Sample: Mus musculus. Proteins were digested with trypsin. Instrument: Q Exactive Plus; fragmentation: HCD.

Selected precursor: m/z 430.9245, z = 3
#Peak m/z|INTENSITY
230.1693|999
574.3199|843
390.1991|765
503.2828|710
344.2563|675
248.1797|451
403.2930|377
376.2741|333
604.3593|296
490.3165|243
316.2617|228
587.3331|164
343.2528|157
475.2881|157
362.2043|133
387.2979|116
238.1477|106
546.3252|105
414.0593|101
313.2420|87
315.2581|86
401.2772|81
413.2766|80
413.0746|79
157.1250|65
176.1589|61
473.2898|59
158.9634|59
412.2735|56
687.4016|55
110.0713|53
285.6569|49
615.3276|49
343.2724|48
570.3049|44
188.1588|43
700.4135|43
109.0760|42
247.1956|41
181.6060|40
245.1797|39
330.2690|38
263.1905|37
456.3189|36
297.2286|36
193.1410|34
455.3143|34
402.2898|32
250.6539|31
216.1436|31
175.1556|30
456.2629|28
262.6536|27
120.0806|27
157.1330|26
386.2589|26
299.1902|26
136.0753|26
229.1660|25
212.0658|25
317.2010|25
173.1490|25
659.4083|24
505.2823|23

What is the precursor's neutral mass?
1289.752 Da, which is the difference m/z − 1.00728 multiplied by 3.

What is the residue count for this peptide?
7 residues in total.

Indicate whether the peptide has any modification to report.
Yes, specifically a TMT 6/10/11-plex tag on the N-terminus, carbamidomethylation on C1 and a TMT 6/10/11-plex tag on K7.

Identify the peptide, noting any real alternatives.
(tmt)-C(cam)LAINNK(tmt)
Estimated confidence: high, 99%

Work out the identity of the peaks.
230.1693 = whole tag; 362.2043 = a1+; 376.2741 = y1+; 390.1991 = b1+; 473.2898 = y2-NH3+; 475.2881 = a2+; 490.3165 = y2+; 503.2828 = b2+; 546.3252 = a3+; 574.3199 = b3+; 587.3331 = y3-NH3+; 604.3593 = y3+; 659.4083 = a4+; 687.4016 = b4+; 700.4135 = y4-NH3+

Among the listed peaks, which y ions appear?
y1, y2 and y3.

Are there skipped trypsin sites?
There are none.

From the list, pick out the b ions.
b1, b2, b3 and b4.